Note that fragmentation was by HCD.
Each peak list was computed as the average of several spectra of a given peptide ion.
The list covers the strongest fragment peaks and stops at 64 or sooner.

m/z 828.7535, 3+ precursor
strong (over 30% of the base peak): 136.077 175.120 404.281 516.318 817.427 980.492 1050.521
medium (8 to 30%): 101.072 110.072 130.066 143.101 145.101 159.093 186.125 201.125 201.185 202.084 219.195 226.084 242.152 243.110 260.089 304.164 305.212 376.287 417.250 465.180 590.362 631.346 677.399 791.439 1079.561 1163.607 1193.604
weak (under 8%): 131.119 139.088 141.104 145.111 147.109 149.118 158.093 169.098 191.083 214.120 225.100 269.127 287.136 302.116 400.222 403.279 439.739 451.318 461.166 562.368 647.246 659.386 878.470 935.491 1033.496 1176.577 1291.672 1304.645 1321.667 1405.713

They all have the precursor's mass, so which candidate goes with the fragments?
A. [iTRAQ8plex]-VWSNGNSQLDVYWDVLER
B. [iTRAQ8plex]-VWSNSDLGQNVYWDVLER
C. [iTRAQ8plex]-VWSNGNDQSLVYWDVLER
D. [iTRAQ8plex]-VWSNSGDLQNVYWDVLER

Option D: [iTRAQ8plex]-VWSNSGDLQNVYWDVLER. Matched b and y ions by option: 13 for A, 18 for B, 13 for C and 20 for D.

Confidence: almost certain
Annotation: 175.120 [y1], 304.164 [y2], 417.250 [y3], 516.318 [y4], 631.346 [y5], 817.427 [y6], 980.492 [y7], 1079.561 [y8], 1193.604 [y9], 1321.667 [y10], 404.281 [b1], 590.362 [b2], 677.399 [b3], 791.439 [b4], 878.470 [b5], 935.491 [b6], 1050.521 [b7], 1163.607 [b8], 1291.672 [b9], 1405.713 [b10], 158.093 [y1-NH3], 287.136 [y2-NH3], 400.222 [y3-NH3], 1176.577 [y9-NH3], 1304.645 [y10-NH3], 659.386 [b3-H2O], 1033.496 [b7-NH3], 376.287 [a1], 562.368 [a2], 186.125 [internal NV-CO], 202.084 [internal SN], 214.120 [internal NV], 242.152 [internal LQ], 243.110 [internal QN], 260.089 [internal SGD], 302.116 [internal WD], 465.180 [internal YWD], 101.072 [immonium Q], 136.077 [immonium Y], 159.093 [immonium W], 305.212 [intact tag]